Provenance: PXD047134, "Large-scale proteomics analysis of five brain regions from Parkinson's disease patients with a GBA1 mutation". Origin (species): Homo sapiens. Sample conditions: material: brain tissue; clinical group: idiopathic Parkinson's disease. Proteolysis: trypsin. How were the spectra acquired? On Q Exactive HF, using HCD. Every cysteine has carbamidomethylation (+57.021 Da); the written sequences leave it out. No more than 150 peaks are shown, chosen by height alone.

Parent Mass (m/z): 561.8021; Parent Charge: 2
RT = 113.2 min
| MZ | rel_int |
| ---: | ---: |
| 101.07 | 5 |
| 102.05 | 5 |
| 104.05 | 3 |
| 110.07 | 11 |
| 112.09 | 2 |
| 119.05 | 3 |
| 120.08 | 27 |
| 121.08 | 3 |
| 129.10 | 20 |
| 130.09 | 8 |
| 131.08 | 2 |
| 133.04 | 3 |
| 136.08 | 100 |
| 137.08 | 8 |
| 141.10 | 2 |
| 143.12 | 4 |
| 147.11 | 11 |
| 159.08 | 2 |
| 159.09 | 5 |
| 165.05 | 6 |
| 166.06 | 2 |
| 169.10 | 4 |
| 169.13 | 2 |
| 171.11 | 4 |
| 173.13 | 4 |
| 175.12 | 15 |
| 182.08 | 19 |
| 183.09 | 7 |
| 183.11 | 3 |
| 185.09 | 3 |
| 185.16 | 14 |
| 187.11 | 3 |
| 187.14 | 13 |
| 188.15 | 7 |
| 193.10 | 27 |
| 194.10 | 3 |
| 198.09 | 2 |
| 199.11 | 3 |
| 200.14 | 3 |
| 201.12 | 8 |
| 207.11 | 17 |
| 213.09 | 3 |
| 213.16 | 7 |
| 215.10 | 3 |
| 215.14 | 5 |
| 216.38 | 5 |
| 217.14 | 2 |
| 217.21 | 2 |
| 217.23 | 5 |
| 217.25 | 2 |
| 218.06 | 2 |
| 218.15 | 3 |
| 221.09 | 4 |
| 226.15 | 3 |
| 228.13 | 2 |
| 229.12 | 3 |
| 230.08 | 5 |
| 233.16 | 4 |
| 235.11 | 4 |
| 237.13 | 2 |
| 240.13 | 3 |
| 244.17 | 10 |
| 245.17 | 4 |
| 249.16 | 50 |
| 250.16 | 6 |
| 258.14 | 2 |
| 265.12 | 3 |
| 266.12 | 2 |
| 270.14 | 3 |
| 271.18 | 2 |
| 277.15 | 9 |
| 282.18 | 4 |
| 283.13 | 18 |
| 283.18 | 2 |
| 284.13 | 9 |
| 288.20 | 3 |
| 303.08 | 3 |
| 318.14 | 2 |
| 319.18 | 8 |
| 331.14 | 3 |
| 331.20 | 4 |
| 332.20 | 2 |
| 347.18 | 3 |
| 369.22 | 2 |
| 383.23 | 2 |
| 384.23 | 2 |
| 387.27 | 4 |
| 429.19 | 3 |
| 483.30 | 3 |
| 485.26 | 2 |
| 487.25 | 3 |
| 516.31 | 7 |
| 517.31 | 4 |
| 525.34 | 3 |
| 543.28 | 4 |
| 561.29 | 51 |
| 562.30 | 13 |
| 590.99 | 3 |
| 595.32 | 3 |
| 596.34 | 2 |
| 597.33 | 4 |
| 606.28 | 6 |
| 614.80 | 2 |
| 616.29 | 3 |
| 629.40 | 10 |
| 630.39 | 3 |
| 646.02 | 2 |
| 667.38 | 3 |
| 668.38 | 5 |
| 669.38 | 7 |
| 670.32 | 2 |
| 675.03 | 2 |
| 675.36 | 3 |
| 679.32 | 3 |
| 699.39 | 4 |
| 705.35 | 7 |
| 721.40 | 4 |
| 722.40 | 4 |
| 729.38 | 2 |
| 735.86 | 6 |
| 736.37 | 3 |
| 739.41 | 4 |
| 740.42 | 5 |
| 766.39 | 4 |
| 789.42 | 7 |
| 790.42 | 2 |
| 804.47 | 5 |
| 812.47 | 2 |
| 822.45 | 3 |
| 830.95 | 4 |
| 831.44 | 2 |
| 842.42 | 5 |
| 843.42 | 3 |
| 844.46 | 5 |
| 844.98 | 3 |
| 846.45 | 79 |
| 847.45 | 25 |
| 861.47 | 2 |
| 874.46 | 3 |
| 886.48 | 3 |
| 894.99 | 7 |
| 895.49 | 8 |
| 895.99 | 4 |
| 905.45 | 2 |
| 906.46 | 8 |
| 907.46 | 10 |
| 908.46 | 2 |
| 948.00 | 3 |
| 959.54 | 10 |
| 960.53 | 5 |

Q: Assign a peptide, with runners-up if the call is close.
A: YLGCIEVLR
Estimated confidence: 99%
Competing matches: none

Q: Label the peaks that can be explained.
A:
  136.08 imm Y
  846.45 y7
  249.16 a2
  847.45 y7 isotope
  175.12 y1
  629.40 y5
  959.54 y8
  277.15 b2
  137.08 imm Y isotope
  516.31 y4
  789.42 y6
  250.16 a2 isotope
  102.05 imm E
  387.27 y3
  288.20 y2
  133.04 imm C(cam)
  331.14 int LGC
  271.18 y2-17
  112.09 imm R-17
  790.42 y6 isotope

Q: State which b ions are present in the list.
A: b2.

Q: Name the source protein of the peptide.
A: SHC-transforming protein 3 (SHC3, Q92529), residues 159 to 167.

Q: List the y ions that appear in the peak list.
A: y1, y2, y3, y4, y5, y6, y7 and y8.

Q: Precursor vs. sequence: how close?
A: The deviation from the calculated m/z of 561.8024 is -0.6 ppm.